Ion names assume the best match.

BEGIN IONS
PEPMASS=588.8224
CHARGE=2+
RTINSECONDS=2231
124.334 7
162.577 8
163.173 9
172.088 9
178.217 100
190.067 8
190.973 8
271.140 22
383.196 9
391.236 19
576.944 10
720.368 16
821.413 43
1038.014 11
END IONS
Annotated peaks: y_3 = 391.236, y_6 = 720.368, y_7 = 821.413
Top candidate: LK(gg)TNSQPFK, 90%
Modifications: a diglycine remnant of ubiquitin on K2
Formula: C52H85N15O16
Calculated mass: 1175.6299 Da
Precursor error: +0.3 ppm
Explained intensity: 28%
Cleavages seen: 3 of 8
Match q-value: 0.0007
Order not fixed by the main ion series: L1-K2, N4-Q6, P7-K9

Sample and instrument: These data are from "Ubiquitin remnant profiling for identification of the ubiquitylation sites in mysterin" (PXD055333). Species: Homo sapiens. Peptides were generated by digestion with trypsin. Instrument: Orbitrap Fusion Lumos (fragmentation by HCD).